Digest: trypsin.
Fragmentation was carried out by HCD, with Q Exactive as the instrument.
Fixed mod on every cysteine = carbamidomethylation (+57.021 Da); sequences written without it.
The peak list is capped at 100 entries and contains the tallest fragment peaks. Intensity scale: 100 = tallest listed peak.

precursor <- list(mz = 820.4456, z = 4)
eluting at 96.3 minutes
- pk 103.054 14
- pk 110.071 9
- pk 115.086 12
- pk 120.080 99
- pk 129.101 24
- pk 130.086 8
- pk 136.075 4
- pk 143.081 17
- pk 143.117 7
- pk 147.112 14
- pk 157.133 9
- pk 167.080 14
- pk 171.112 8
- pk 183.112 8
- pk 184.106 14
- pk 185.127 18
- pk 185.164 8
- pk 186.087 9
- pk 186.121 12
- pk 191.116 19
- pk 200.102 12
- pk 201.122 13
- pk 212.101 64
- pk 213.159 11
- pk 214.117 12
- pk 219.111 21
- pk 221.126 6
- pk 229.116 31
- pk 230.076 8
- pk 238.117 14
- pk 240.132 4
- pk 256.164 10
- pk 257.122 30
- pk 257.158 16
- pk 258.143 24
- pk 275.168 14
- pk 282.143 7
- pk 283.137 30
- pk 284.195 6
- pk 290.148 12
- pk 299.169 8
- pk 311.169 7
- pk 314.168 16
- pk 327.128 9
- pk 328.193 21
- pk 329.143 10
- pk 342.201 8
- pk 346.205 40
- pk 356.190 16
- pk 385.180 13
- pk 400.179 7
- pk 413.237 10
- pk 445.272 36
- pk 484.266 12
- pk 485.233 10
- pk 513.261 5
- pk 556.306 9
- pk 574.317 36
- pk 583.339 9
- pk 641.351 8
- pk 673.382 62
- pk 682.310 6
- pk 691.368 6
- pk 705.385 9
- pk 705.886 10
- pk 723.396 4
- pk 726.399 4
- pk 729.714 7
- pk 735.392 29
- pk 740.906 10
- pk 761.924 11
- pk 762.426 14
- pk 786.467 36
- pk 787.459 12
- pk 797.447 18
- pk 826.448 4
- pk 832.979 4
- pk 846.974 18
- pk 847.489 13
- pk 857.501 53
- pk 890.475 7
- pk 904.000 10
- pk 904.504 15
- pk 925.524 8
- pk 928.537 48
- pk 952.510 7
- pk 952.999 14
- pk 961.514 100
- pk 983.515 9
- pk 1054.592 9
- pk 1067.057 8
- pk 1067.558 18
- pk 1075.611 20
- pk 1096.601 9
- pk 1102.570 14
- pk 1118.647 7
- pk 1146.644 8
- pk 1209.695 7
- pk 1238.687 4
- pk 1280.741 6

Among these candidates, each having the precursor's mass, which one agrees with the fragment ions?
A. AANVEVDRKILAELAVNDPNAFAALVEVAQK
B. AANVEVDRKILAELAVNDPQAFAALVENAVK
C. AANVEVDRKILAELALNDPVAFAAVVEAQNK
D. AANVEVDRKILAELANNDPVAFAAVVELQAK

Select A (AANVEVDRKILAELAVNDPNAFAALVEVAQK). Matching the b and y ions to the spectrum gives 29 for A, 16 for B, 13 for C and 21 for D.

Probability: 99%
Fragment matches:
mz,ion
115.09,a2
120.08,imm F
129.10,y1-H2O
130.09,y1-NH3
143.08,b2
143.12,int(AV-CO)
147.11,y1
157.13,int(LA-CO)
171.11,int(AV)
184.11,int(PN-CO)
185.13,int(LA)
185.16,int(LV-CO)
186.09,int(AN)
186.12,int(NV-CO)
191.12,int(AF-CO)
200.10,int(AQ)
201.12,int(VE-CO)
212.10,int(PN)
213.16,int(LV)
214.12,int(NV)
219.11,int(AF)
229.12,int(VE)
230.08,int(ND)
256.16,int(AAL)
257.12,b3
257.16,y2-H2O
258.14,y2-NH3
275.17,y2
283.14,int(PNA)
284.20,int(LAV)
290.15,int(AFA)
299.17,int(VAQ)
314.17,int(LAE)
327.13,int(NDP)
328.19,y6-H2O^2+
329.14,int(VND)
342.20,int(LVE)
346.21,y3
356.19,b4
400.18,int(AVND)
413.24,int(ELAV)
445.27,y4
485.23,b5
556.31,y5-H2O
574.32,y5
641.35,b18^3+
673.38,y6
682.31,b7-NH3
705.39,b13^2+
705.89,b13^2+ 13C
735.39,b21^3+
761.92,b14^2+
762.43,b14^2+ 13C
786.47,y7
797.45,b15^2+
846.97,b16^2+
857.50,y8
904.00,b17^2+
904.50,b17^2+ 13C
928.54,y9
952.51,b18-H2O^2+
953.00,b18-NH3^2+
961.51,b18^2+
983.52,b9
1067.06,b20^2+
1067.56,b20^2+ 13C
1075.61,y10
1096.60,b10
1102.57,b21^2+
1146.64,y11
1209.70,b11
1280.74,b12